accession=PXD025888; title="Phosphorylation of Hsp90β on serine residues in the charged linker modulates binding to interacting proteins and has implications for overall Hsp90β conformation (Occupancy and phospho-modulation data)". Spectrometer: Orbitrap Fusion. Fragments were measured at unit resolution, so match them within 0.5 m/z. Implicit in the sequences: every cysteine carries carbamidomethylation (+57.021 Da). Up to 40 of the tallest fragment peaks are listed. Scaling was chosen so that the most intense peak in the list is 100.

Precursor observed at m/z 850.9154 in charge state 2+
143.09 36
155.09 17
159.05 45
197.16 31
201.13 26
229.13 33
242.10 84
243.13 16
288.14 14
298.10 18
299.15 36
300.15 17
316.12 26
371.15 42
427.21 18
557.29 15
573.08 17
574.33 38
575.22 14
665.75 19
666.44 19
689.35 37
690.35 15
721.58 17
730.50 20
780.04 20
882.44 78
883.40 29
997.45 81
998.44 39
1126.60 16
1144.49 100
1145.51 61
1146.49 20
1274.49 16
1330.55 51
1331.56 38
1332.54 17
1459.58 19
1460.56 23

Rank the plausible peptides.
#1 AAVEWFDGK(+8)DFQGSK(+8) (prob. 99%)

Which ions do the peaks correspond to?
155.09 = y1+; 299.15 = y3+; 427.21 = y4+; 574.33 = y5+; 689.35 = y6+; 882.44 = y8+; 997.45 = y9+; 1144.49 = y10+; 573.08 = y10++; 1330.55 = y11+; 665.75 = y11++; 780.04 = y13++; 143.09 = b2+; 371.15 = b4+; 1274.49 = b11+; 1126.60 = y10-H2O+; 242.10 = y2+ or b3+; 557.29 = b5+ or y5-NH3+; 730.50 = y12++ or b13++; 1459.58 = y12+ or b13+; 159.05 = imm W; 575.22 = y5+ iso1; 690.35 = y6+ iso1; 883.40 = y8+ iso1; 998.44 = y9+ iso1; 1145.51 = y10+ iso1; 1331.56 = y11+ iso1